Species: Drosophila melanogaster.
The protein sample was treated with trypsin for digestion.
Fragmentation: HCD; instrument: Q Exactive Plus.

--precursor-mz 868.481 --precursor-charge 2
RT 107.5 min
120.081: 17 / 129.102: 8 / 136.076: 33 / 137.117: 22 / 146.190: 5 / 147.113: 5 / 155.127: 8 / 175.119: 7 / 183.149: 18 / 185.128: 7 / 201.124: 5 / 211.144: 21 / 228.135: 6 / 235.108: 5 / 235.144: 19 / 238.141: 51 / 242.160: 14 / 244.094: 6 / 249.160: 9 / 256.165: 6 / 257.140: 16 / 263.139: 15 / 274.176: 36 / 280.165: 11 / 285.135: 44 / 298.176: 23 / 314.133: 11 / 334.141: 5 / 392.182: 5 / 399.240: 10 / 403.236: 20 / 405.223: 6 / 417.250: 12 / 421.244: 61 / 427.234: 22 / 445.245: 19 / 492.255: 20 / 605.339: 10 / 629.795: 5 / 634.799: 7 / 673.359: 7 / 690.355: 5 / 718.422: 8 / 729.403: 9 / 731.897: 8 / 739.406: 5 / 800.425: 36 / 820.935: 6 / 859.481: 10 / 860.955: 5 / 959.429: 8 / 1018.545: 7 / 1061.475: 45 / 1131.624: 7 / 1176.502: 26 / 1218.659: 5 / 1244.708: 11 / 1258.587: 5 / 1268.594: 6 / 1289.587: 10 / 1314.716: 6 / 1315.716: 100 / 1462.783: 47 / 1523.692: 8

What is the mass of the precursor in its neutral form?
1734.947 Da, the result of (m/z minus 1.00728) times 2.

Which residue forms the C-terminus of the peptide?
Lysine, written K.

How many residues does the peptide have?
14 residues.

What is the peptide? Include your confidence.
K(+8.01)HFPSINWLISYSK(+8.01)
Reliability: 99%

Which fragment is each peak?
155.13 y1 +K(+8.01) | 242.16 y2 +S | 405.22 y3 +Y | 492.26 y4 +S | 1218.66 y10 | 1315.72 y11 +P | 1462.78 y12 +F | 731.90 y12++ | 800.43 y13++ +H | 274.18 b2 +K(+8.01)H | 421.24 b3 +F | 1018.55 b8 | 1131.62 b9 +L | 1244.71 b10 +I | 137.12 y1-H2O | 256.17 b2-H2O | 403.24 b3-H2O | 1314.72 b11-NH3 | 859.48 precursor-H2O++ | 201.12 int(SI) | 228.14 int(IN) | 257.14 int(HF-CO) | 280.17 int(PSI-H2O) | 285.14 int(HF) | 298.18 int(PSI) | 445.25 int(FPSI) | 120.08 Imm-F | 136.08 Imm-Y

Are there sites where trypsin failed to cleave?
No missed cleavages.

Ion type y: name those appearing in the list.
y1, y2, y3, y4, y10, y11, y12 and y13.

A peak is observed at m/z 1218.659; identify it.
The peak at m/z 1218.659 comes from y10, that is, the last 10 residues (SINWLISYSK), charge 1+.

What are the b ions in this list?
b2, b3, b8, b9 and b10.